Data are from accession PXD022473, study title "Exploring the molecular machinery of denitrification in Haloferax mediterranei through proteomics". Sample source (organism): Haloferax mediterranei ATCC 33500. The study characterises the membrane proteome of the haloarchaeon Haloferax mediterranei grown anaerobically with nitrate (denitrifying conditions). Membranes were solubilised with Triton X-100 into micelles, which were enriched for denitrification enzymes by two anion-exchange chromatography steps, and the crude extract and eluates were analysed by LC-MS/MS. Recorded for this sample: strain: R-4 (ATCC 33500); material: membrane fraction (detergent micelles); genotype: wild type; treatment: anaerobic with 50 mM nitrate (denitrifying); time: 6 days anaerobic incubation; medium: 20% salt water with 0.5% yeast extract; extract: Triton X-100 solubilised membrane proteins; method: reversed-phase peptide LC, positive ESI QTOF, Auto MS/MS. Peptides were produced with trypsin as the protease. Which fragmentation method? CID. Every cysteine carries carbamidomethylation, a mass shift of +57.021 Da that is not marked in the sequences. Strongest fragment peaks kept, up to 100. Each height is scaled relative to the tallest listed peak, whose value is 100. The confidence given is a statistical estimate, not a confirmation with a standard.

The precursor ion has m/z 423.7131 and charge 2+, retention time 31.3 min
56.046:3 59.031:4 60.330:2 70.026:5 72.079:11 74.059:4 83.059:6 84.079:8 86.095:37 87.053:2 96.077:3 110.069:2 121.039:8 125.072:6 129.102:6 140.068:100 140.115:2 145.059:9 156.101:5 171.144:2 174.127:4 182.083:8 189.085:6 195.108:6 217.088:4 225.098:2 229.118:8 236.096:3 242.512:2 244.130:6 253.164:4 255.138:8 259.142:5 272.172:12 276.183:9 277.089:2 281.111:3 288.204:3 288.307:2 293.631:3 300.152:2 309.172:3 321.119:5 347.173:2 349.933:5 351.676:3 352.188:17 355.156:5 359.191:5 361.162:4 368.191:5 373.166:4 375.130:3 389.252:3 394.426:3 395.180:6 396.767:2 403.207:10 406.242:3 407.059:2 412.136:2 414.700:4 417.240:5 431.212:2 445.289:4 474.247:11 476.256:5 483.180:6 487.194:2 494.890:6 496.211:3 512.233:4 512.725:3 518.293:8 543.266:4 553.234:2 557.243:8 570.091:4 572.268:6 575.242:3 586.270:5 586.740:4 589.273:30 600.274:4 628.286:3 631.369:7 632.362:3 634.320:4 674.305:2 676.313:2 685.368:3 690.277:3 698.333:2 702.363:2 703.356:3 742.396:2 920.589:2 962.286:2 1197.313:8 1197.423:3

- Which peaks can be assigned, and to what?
  imm L/I (86.095), b2 (145.059), y4-NH3 2+ (229.118), y2-NH3 (255.138), y2 (272.172), internal LDA (300.152), y6 2+ (351.676), b4-H2O (355.156), b4 (373.166), y3 (403.207), precursor-H2O 2+ (414.700), y4 (474.247), b6-H2O (557.243), b6 (575.242), y5 (589.273), y6 (702.363)

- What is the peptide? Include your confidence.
  GSLDAMPR
Probability correct: 99%

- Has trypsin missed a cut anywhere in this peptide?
  No, none.

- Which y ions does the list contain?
  y2, y3, y4, y5 and y6.